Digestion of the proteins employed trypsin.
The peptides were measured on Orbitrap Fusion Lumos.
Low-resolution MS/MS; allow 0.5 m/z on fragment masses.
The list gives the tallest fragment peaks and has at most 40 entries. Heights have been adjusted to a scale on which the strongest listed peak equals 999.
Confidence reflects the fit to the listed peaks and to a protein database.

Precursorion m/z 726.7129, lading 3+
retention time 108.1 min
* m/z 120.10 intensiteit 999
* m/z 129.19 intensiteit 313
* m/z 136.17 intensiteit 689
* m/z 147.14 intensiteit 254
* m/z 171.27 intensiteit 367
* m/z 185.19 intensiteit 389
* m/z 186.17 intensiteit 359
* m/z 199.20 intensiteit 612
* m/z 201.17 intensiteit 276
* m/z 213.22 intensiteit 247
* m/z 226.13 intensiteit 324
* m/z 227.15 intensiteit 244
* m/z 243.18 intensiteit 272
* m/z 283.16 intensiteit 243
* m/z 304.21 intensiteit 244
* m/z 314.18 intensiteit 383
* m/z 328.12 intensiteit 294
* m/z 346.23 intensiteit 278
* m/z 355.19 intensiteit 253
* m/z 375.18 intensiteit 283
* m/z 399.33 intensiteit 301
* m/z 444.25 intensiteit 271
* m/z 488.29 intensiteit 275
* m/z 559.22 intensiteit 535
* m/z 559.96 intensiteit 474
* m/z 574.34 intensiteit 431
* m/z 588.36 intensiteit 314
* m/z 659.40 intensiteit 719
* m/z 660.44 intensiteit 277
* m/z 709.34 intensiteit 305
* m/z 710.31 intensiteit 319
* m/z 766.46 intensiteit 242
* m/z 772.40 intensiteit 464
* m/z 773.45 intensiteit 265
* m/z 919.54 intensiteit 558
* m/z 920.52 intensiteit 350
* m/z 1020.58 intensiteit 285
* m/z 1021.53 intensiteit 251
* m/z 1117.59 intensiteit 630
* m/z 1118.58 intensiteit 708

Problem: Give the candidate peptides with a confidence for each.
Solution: ANQFLGMDALPTFIANDVIK, 0.99

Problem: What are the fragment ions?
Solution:
120.10,imm F
659.40,y6
1117.59,y10
919.54,y8
559.22,y10++
772.40,y7
574.34,b5
314.18,b3
920.52,y8 M+1
588.36,y5
129.19,y1-H2O
709.34,y13++
1020.58,y9
660.44,y6 M+1
243.18,y2-NH3
444.25,b4-NH3
773.45,y7 M+1
147.14,y1

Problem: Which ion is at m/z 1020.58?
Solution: m/z 1020.58 = y9; the last 9 residues (TFIANDVIK), charge 1+.

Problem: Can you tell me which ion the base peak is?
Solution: The identity of the m/z 120.10 peak is imm F: the immonium ion of phenylalanine.

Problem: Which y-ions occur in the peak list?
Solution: y1, y5, y6, y7, y8, y9, y10 and y13.

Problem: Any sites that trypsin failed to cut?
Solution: There are none.